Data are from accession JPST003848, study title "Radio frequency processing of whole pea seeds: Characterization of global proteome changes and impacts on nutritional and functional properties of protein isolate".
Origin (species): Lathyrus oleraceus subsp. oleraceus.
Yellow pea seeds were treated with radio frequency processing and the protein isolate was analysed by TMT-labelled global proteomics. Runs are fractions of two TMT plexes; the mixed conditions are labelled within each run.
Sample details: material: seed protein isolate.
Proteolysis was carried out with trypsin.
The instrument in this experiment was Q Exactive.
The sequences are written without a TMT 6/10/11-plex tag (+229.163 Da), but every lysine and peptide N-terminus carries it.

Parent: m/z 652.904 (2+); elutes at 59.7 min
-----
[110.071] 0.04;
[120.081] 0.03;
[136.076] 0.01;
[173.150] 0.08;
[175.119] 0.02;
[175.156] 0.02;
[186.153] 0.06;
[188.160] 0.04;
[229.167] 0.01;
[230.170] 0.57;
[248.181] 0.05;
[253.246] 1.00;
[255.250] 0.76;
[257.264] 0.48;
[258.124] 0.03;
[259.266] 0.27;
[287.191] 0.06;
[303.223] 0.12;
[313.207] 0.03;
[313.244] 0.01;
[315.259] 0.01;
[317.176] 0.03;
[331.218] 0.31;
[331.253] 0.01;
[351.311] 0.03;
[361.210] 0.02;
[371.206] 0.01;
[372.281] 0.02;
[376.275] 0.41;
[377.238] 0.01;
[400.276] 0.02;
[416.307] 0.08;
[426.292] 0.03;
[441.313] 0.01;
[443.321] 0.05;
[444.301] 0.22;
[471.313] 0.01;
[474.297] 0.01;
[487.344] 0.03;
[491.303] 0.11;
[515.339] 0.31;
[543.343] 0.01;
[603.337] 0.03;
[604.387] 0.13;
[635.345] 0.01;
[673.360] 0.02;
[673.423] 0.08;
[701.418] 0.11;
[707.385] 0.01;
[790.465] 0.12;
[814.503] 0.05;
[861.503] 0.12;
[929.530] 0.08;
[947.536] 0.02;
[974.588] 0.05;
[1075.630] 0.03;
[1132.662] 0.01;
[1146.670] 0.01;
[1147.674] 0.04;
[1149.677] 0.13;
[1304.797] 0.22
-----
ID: TIAWLDK
How sure: 0.99
Elemental formula: C56[13C]8H103N11[15N]2O15 | Theoretical neutral mass: 1303.7906 Da | Matched intensity: 47% | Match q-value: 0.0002 | Order not fixed by the main ion series: none
Peak labels:
230.170 cleaved tag
303.223 a1
331.218 b1
371.206 internal-IAW
376.275 y1
416.307 a2
426.292 b2-H2O
444.301 b2
487.344 a3
491.303 y2
515.339 b3
604.387 y3
673.423 a4
701.418 b4
790.465 y4
814.503 b5
861.503 y5
929.530 b6
974.588 y6
1304.797 precursor